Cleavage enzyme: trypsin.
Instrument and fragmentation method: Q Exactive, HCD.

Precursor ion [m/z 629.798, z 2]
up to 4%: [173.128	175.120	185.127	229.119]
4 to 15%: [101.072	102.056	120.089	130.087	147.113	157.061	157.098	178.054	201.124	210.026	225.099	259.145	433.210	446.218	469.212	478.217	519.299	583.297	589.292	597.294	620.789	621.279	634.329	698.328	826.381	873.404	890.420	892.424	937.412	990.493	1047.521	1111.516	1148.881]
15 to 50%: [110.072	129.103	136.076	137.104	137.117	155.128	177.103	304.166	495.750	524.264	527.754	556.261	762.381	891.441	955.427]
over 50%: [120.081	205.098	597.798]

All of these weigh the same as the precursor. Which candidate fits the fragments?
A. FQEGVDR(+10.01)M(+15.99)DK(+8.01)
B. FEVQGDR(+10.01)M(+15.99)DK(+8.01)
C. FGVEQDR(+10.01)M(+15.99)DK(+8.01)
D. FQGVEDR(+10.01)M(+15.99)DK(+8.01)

C
b and y ions with a match: 5 for A, 5 for B, 12 for C and 5 for D.

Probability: 99%
Annotation: [(101.07, "Imm-Q"), (102.06, "Imm-E"), (120.08, "Imm-F"), (129.10, "GV-CO internal"), (137.12, "y1-H2O"), (155.13, "y1"), (157.10, "GV internal"), (177.10, "a2"), (201.12, "VE-CO internal"), (205.10, "b2"), (229.12, "VE internal"), (304.17, "b3"), (433.21, "b4"), (446.22, "y7-CH4SO^2+"), (469.21, "y7-H2O^2+"), (478.22, "y7^2+"), (495.75, "y8-CH4SO^2+"), (519.30, "y4-CH4SO"), (524.26, "y9-CH4SO^2+"), (527.75, "y8^2+"), (556.26, "y9^2+"), (583.30, "y4"), (597.80, "precursor-CH4SO^2+"), (620.79, "precursor-H2O^2+"), (621.28, "precursor-NH3^2+"), (634.33, "y5-CH4SO"), (698.33, "y5"), (826.38, "y6"), (937.41, "y7-H2O"), (955.43, "y7"), (990.49, "y8-CH4SO"), (1047.52, "y9-CH4SO"), (1111.52, "y9")]